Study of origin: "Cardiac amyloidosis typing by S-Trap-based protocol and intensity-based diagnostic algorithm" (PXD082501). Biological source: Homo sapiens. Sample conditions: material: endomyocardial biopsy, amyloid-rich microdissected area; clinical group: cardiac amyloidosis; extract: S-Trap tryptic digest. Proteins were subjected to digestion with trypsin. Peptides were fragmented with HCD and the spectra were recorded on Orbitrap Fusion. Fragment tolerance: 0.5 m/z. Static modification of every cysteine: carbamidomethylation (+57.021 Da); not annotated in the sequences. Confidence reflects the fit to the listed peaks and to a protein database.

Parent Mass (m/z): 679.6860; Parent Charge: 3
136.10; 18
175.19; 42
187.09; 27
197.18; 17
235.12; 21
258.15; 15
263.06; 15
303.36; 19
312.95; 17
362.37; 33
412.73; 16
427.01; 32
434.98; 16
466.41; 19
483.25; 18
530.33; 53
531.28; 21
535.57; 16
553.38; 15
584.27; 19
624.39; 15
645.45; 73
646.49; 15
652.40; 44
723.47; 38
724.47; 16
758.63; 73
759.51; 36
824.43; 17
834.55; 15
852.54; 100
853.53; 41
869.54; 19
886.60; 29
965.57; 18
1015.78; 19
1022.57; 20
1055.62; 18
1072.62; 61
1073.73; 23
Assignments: y1+ +R (175.19) | y2+ +Q (303.36) | y4+ +NL (530.33) | y5+ +D (645.45) | y6+ +I (758.63) | y7+ +Q (886.60) | y9+ +GE (1072.62) | b4+ (466.41) | b5+ +S (553.38) | b6+ +V (652.40) | b7+ +A (723.47) | b7++ (362.37) | b8+ +E (852.54) | b8++ (427.01) | b9+ +L (965.57) | b9++ (483.25) | b10+ +G (1022.57) | y7-NH3+ (869.54) | y9-NH3+ (1055.62) | b8-H2O+ (834.55) | y4+ M+1 (531.28) | y5+ M+1 (646.49) | b7+ M+1 (724.47) | y6+ M+1 (759.51) | b8+ M+1 (853.53) | y9+ M+1 (1073.73)
Plausible peptides: {"K(me)HADSVAELGEQIDNLQR": "80%", "KHAD(me)SVAELGEQIDNLQR": "5%"}
The doubt is over which residue is modified.